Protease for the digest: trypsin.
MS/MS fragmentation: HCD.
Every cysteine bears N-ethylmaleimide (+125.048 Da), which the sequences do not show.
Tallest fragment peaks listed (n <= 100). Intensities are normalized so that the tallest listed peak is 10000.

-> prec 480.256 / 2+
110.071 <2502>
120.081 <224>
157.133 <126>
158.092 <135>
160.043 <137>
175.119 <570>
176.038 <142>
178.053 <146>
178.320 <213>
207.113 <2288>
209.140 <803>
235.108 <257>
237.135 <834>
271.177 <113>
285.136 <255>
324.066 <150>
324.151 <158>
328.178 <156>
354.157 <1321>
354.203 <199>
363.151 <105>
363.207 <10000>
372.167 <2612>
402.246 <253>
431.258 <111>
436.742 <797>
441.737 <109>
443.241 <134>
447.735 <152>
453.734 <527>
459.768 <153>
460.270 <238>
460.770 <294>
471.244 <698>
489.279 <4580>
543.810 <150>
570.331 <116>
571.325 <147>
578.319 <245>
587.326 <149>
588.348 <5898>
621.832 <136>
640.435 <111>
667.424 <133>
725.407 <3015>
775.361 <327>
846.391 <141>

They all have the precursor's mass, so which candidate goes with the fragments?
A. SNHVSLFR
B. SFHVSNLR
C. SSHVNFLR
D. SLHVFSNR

Option B.

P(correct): 99%
Labelled peaks:
175.119 → y_1
402.246 → y_3
489.279 → y_4
588.348 → y_5
725.407 → y_6
363.207 → y_6^2
436.742 → y_7^2
235.108 → b_2
372.167 → b_3
158.092 → y_1-NH3
271.177 → y_2-NH3
570.331 → y_5-H2O
571.325 → y_5-NH3
354.203 → y_6-H2O^2
354.157 → b_3-H2O
207.113 → a_2
209.140 → int(HV-CO)
237.135 → int(HV)
285.136 → int(FH)
110.071 → imm H
120.081 → imm F